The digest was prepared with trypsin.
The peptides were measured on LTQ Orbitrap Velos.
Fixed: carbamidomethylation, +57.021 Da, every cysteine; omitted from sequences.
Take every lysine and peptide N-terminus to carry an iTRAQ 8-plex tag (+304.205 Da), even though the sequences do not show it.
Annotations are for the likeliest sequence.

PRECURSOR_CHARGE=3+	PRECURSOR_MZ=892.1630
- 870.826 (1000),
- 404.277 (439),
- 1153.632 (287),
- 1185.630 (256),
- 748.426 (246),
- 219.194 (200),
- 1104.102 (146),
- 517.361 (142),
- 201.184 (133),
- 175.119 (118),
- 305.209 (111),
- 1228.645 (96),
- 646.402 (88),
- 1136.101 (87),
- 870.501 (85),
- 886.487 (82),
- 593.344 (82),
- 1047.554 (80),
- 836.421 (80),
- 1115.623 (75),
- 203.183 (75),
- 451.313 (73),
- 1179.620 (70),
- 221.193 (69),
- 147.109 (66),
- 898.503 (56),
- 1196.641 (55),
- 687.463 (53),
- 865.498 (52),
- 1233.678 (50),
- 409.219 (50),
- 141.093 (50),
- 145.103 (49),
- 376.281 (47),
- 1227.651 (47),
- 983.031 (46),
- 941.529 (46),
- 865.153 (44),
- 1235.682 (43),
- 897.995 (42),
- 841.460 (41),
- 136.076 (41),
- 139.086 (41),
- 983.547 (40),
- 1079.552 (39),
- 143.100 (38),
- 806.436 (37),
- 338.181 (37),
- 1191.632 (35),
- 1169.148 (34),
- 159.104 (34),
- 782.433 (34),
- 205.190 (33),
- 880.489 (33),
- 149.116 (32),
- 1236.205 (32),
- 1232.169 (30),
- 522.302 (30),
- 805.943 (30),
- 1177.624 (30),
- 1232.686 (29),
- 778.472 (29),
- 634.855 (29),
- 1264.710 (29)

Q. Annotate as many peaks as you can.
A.
y1	175.119
y2	338.181
y3	409.219
y4	522.302
y5	593.344
y7	836.421
y8++	634.855
y10++	748.426
y11++	805.943
y12++	841.460
y13++	897.995
y14++	941.529
y16++	1079.552
y17++	1136.101
b1	404.277
b2	517.361
b3	646.402
b5	880.489
b8	1179.620
b16++	1169.148
y16-CH4SO++	1047.554
y17-CH4SO++	1104.102
b8-CH4SO	1115.623
a1	376.281
prec-CH4SO+++	870.826
prec-NH3+++	886.487
imm Y	136.076
cleaved tag	305.209
y13++ iso1	898.503

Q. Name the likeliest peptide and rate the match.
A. VIEM[Oxidation]SLADLNKNEALAYR (firm)

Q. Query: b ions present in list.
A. b1, b2, b3, b5, b8 and b16.

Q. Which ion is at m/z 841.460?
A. At m/z 841.460 the ion is y12++, which denotes the last 12 residues (ADLNKNEALAYR), charge 2+.

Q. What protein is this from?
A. Small ribosomal subunit protein eS1 (PHATRDRAFT_17545, B7FPM3), residues 65 to 82.